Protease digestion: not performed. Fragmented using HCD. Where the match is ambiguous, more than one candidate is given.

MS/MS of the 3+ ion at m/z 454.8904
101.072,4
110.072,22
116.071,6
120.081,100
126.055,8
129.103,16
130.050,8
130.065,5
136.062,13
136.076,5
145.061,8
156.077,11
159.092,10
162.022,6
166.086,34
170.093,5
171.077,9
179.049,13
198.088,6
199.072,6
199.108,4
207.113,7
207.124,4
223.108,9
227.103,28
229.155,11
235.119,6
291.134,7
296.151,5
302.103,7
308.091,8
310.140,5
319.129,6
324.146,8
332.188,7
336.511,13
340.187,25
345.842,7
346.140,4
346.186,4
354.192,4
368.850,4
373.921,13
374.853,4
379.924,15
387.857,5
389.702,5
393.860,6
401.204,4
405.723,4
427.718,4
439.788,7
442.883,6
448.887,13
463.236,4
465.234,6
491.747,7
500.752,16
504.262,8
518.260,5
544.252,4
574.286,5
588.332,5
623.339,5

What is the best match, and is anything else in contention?
  QSFAQRTPHSGF (prob. 0.99)

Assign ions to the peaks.
166.086  y1
223.108  y2
310.140  y3
544.252  y5
401.204  y7++
465.234  y8++
500.752  y9++
574.286  y10++
491.747  y9-H2O++
198.088  b2-H2O
199.072  b2-NH3
346.140  b3-NH3
518.260  b9-H2O++
101.072  a1
448.887  parent-H2O+++
110.072  imm H
120.081  imm F

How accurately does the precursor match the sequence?
Since the calculated m/z is 454.8898, the error works out to +1.3 ppm.